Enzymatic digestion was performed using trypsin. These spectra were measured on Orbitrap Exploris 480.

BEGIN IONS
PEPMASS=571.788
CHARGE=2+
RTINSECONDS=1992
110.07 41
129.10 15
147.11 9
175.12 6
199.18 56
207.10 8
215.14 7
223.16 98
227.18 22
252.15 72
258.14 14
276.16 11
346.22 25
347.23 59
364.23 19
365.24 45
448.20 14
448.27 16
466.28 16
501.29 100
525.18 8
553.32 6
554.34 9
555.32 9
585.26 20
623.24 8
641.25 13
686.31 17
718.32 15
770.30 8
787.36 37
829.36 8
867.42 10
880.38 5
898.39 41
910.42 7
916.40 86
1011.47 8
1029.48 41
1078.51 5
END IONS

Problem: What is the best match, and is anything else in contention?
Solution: LLETTHGDEK
Conf.: confident, 99%

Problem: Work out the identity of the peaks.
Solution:
- 147.11: y_1+
- 276.16: y_2+
- 448.20: y_4+
- 585.26: y_5+
- 686.31: y_6+
- 787.36: y_7+
- 916.40: y_8+
- 1029.48: y_9+
- 227.18: b_2+
- 867.42: b_8+
- 129.10: y_1-H2O+
- 258.14: y_2-H2O+
- 898.39: y_8-H2O+
- 1011.47: y_9-H2O+
- 199.18: a_2+
- 110.07: imm(H)

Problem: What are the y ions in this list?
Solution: y1, y2, y4, y5, y6, y7, y8 and y9.

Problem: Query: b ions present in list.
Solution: b2 and b8.

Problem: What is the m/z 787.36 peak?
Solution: The signal at m/z 787.36 corresponds to y_7+, namely the last 7 residues (TTHGDEK), charge 1+.